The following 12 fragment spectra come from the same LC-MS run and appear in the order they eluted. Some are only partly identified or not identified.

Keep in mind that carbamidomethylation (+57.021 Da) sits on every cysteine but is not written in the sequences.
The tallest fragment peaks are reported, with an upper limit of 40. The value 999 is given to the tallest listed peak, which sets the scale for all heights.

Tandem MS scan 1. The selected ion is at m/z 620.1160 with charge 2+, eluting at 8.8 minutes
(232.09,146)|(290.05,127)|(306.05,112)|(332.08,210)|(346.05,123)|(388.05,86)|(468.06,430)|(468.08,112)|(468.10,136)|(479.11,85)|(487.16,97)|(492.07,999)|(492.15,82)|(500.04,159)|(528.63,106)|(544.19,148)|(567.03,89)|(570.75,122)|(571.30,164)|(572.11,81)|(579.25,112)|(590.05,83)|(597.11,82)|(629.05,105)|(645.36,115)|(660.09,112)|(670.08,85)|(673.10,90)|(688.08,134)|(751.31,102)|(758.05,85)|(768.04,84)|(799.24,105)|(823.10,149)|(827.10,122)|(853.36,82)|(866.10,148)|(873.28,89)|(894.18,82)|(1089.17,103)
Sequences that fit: no reliable match

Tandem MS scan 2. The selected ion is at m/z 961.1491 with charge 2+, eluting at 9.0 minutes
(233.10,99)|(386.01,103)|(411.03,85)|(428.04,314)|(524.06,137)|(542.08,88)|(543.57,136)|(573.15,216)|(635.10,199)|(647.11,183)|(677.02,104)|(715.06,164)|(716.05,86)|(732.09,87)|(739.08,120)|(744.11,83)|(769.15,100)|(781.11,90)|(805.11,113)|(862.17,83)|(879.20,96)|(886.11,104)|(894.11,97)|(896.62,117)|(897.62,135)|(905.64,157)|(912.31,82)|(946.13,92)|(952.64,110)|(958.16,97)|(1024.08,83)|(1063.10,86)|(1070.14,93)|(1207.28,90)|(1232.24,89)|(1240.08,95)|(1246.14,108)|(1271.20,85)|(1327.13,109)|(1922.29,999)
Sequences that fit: none found

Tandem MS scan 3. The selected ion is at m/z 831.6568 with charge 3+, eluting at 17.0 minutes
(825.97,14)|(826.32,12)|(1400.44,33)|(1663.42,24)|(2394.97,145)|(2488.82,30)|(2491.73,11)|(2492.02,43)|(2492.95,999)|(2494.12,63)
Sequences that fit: no confident match

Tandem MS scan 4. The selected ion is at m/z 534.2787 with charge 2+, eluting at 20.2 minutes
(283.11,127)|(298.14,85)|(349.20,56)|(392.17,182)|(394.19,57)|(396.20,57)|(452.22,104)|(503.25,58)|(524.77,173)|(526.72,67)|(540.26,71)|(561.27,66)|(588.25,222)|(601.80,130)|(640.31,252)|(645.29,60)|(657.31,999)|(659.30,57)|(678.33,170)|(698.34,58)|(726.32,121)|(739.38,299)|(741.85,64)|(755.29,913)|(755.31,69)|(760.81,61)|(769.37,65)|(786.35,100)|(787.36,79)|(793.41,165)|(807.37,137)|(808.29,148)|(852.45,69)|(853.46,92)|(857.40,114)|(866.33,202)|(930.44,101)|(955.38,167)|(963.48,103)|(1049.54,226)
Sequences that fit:
1) NTIVTSYNR [very likely]
Labelled peaks: 452.22 [y3], 640.31 [y5], 739.38 [y6], 852.45 [y7]

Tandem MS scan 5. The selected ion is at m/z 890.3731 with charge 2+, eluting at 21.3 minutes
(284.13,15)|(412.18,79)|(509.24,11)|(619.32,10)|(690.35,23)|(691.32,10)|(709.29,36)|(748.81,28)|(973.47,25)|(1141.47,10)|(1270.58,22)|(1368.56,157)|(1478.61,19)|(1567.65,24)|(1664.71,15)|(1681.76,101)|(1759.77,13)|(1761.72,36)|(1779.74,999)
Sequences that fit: no reliable match

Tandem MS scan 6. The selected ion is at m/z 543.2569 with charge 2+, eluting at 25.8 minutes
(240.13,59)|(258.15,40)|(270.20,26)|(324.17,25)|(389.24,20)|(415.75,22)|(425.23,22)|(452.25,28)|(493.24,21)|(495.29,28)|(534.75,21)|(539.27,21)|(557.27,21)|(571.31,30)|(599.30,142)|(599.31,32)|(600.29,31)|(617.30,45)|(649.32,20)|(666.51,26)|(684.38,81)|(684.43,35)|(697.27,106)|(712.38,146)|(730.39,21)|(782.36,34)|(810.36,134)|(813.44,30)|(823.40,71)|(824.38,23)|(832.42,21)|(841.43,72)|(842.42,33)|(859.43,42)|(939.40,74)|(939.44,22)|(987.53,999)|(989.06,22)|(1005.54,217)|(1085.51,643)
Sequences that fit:
1) RLS(ph)MEIEK [toss-up]
2) S(ph)RIMELEK [long shot]
The evidence is split between these peptides.
Labelled peaks for the first candidate: 258.15 [y2-H2O], 270.20 [b2], 389.24 [y3], 534.75 [parent-NH3++], 599.30 [b5-H3PO4], 649.32 [y5], 697.27 [b5], 712.38 [b6-H3PO4], 782.36 [a6], 810.36 [b6], 841.43 [b7-H3PO4], 939.40 [b7], 1085.51 [parent]

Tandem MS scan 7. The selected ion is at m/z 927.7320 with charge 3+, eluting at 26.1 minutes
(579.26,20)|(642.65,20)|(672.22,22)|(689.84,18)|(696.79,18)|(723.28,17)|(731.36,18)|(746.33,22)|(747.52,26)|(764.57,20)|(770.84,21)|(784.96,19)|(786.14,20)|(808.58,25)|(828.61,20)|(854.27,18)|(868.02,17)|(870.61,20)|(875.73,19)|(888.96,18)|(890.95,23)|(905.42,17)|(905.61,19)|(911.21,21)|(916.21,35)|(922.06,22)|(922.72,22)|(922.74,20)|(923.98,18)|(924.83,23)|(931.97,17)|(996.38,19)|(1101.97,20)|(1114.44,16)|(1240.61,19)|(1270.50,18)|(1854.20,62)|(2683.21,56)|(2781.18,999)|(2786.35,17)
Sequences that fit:
1) KLS(ph)SERPSS(ph)DGEGVVENGITTCNGK [long shot]
2) KLSS(ph)ERPSS(ph)DGEGVVENGITTCNGK [long shot]
3) KLS(ph)SERPS(ph)SDGEGVVENGITTCNGK [long shot]
4) KLS(ph)S(ph)ERPSSDGEGVVENGITTCNGK [long shot]
Same sequence; the site is what is uncertain.
Labelled peaks for the first candidate: 579.26 [y5], 696.79 [b13-H3PO4++], 746.33 [b14-H3PO4++], 922.06 [parent-NH3+++], 1101.97 [b20++], 1114.44 [b9-H2O], 1270.50 [y23++], 2781.18 [parent]

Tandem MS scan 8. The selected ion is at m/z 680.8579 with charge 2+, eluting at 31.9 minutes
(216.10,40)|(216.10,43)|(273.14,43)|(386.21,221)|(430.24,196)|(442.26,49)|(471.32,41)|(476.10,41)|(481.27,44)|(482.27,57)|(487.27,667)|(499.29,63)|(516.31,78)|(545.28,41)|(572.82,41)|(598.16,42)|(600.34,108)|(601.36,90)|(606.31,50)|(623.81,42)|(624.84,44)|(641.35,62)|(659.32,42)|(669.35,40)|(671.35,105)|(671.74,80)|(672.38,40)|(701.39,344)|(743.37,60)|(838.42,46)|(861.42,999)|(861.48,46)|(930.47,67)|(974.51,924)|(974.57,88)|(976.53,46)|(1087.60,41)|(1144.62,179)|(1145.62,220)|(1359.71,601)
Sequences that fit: unknown

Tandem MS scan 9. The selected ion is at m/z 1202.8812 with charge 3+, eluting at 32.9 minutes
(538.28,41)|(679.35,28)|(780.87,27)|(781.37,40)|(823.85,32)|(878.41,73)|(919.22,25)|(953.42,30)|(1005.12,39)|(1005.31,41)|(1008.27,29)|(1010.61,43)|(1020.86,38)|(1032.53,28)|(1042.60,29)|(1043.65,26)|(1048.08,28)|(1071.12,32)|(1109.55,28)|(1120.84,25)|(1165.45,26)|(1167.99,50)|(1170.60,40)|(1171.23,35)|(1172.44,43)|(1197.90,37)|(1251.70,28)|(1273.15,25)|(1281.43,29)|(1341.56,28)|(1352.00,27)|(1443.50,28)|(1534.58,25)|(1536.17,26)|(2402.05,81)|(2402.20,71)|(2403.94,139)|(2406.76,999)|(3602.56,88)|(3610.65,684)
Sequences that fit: no reliable match

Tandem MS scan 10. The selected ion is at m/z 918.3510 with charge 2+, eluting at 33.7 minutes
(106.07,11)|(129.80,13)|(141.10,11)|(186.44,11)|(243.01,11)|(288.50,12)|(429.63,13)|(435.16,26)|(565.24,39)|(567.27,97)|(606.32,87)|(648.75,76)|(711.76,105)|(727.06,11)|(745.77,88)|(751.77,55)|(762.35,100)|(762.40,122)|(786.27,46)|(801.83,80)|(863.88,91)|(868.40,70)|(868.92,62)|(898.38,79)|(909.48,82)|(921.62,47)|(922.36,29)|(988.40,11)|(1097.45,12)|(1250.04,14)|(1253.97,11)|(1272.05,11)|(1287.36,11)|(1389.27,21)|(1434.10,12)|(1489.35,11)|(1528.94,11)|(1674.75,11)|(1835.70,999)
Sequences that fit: unassigned

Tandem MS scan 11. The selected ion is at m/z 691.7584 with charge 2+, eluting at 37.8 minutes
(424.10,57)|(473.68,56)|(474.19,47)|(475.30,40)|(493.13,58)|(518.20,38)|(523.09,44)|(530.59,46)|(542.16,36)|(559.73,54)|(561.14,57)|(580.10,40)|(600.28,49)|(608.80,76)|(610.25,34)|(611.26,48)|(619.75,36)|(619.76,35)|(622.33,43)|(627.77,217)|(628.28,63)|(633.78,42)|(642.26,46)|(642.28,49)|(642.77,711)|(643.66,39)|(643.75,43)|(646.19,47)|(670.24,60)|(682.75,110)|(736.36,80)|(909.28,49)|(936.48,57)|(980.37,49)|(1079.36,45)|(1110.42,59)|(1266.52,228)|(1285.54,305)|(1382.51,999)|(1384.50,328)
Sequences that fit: no reliable match

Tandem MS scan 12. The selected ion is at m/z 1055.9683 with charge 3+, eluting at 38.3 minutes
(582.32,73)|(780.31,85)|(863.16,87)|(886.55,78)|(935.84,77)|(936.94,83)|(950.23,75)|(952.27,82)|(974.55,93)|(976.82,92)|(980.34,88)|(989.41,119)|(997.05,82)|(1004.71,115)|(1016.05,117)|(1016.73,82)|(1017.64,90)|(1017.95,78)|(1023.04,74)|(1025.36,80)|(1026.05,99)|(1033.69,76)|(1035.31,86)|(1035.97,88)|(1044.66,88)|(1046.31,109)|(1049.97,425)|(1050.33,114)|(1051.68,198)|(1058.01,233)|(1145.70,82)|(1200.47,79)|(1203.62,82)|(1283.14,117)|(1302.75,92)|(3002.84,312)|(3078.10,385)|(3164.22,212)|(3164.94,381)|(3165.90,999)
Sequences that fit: not identified

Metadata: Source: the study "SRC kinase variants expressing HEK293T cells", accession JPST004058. The analysed material came from Homo sapiens. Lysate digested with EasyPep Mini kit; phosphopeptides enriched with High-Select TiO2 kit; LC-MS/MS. Conditions of this sample: strain: HEK293T; material: cell lysate; extract: TiO2 phosphopeptide enrichment. Enzymatic digestion was performed using trypsin.